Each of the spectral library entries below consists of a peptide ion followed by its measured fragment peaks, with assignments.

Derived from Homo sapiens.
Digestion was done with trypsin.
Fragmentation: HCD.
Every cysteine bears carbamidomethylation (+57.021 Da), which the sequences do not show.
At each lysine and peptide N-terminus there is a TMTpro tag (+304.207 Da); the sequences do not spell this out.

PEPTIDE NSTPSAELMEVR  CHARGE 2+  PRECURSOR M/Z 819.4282
110.071: 130
158.092: 60 "y(1)-NH3+"
175.119: 433 "y(1)+"
230.172: 198
233.182: 94
274.187: 633 "y(2)+"
305.216: 175 "whole tag"
385.171: 114 "int PSAE"
388.288: 69
419.259: 183 "b(1)+"
420.240: 142
422.727: 62
451.322: 102
468.278: 93
478.294: 57 "a(2)+"
496.757: 69
498.255: 60 "int PSAEL"
506.289: 167 "b(2)+"
507.280: 65
538.353: 70
579.342: 113 "a(3)+"
589.330: 58 "b(3)-H2O+"
592.362: 89
607.336: 288 "b(3)+"
620.357: 216
647.355: 206 "y(5)+"
663.398: 64
691.394: 441
707.355: 187
791.422: 54 "b(5)+"
792.438: 218
797.917: 83
811.413: 138
862.460: 69 "b(6)+"
991.502: 143 "b(7)+"
992.507: 205
1015.499: 58
1031.514: 182 "y(9)+"
1032.519: 396
1105.587: 62
1133.565: 95
1219.600: 70 "y(11)+"
1220.597: 227
1334.638: 91
1365.664: 85
1409.688: 102
1434.693: 87
1437.701: 72
1438.705: 101
1447.717: 60
1459.697: 80
1460.694: 109
1461.695: 133
1463.711: 85
1464.692: 155
1465.691: 166
1466.696: 201
1476.708: 256
1477.711: 617
1478.714: 623
1481.724: 817
1482.726: 855
1483.729: 1000
1509.719: 59
Estimated probability: 99%

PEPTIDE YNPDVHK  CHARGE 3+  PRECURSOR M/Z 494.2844
110.071: 1000 "imm(H)"
110.076: 58
112.087: 55
120.081: 43
124.076: 258
136.076: 426 "imm(Y)"
141.102: 114
166.061: 69
175.119: 117
185.092: 62 "int PD-CO"
209.141: 42 "int VH-CO"
210.124: 206
213.088: 133 "int PD"
227.751: 156
230.172: 111
232.177: 41
233.181: 60
237.135: 84 "int VH"
285.690: 61
294.695: 391 "y(2)++"
295.177: 41
297.649: 45
304.232: 40
305.216: 462 "whole tag"
322.241: 42
323.228: 49
344.228: 73 "y(3)++"
358.190: 42
359.697: 41
369.263: 45
388.289: 233
420.244: 54
434.259: 150
440.286: 126 "a(1)+"
450.319: 113
451.322: 825 "y(1)+"
457.278: 87
468.279: 631 "b(1)+"
507.297: 39 "y(6)++"
563.302: 253
576.383: 44
582.322: 569 "b(2)+"
585.334: 40
586.341: 40
588.382: 253 "y(2)+"
603.345: 44
605.372: 48
606.347: 61
631.342: 116
634.340: 139
661.432: 45
661.931: 46
687.455: 43 "y(3)+"
693.380: 39
721.371: 74
746.476: 202
794.400: 399 "b(4)+"
826.518: 88
830.524: 45
831.526: 52
833.400: 46
893.470: 89 "b(5)+"
899.533: 40 "y(5)+"
1160.704: 56
Estimated probability: 98%